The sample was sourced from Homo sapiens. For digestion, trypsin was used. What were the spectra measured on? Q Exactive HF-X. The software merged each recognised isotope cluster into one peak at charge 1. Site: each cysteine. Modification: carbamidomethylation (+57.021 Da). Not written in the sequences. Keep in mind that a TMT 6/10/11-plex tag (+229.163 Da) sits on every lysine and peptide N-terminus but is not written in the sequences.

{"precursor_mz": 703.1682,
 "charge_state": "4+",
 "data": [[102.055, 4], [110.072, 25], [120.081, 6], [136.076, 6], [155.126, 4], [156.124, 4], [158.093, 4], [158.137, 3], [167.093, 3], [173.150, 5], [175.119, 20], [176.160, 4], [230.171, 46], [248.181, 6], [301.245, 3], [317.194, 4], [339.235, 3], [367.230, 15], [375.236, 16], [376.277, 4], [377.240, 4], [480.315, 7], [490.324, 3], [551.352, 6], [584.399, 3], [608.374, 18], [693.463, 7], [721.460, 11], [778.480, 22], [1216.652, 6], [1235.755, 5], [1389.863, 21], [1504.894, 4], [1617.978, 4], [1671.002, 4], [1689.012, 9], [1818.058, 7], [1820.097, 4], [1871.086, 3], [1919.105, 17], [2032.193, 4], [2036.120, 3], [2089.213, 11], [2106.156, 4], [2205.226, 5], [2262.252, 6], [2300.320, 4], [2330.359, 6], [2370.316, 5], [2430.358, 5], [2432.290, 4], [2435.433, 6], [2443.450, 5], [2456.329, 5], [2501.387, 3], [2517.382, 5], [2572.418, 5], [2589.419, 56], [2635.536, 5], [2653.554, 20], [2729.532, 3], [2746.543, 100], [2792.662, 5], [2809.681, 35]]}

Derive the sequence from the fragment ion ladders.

Since the precursor at m/z 703.1682 has charge 4+, its neutral mass is 2808.644 Da.

Beginning at water plus a proton (19.018), read the y ions from the C-terminus:
y1 175.119: +156.101 = R
y3 375.236: +200.117 = a mass that would fit L/I + S, or T + V
y(n) 1389.863: +1014.627 = a gap that this step does not resolve
y(n) 1504.894: +115.031 = D
y(n) 1617.978: +113.084 = L/I
y(n) 1689.012: +71.034 = A
y(n) 1818.058: +129.046 = E
y(n) 1919.105: +101.047 = T
y(n) 2032.193: +113.088 = L/I
y(n) 2089.213: +57.020 = G
y(n) 2330.359: +241.146 = a mass that would fit L/I + Q
y(n) 2443.450: +113.091 = L/I
How far from the last y ion to MH+? 366.20 = H with the terminal +229.16

Beginning at a proton (1.007), read the b ions from the N-terminus:
b1 367.230: +366.223 = H with the terminal +229.16
b2 480.315: +113.085 = L/I
b3 551.352: +71.037 = A
b4 608.374: +57.022 = G
b5 721.460: +113.086 = L/I
b6 778.480: +57.020 = G
b(n) 2435.433: +1656.953 = a gap that this step does not resolve
b(n) 2635.536: +200.103 = a mass that would fit L/I + S, or T + V
The gap from the last b ion to the whole peptide (MH+, less water) is 156.10, which corresponds to R

From these steps alone: HLAGLGLTEALD[1014.627][200.103]R. I and L are not distinguished.

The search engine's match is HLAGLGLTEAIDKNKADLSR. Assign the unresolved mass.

K[TMT6plex]NK[TMT6plex]AD weighs 1014.623, for the gap of 1014.627.
LS weighs 200.116, for the gap of 200.103.
Calculated mass 2808.643 Da; observed 2808.644 Da.

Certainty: high
Peak labels: 102.055 (immonium E), 110.072 (immonium H), 158.093 (y1-NH3), 175.119 (y1), 230.171 (intact tag), 339.235 (a1), 367.230 (b1), 375.236 (y3), 480.315 (b2), 551.352 (b3), 608.374 (b4), 693.463 (a5), 721.460 (b5), 778.480 (b6), 1389.863 (y8), 1504.894 (y9), 1617.978 (y10), 1671.002 (y11-H2O), 1689.012 (y11), 1818.058 (y12), 1919.105 (y13), 2032.193 (y14), 2089.213 (y15), 2330.359 (y18), 2435.433 (b17), 2443.450 (y19), 2635.536 (b19)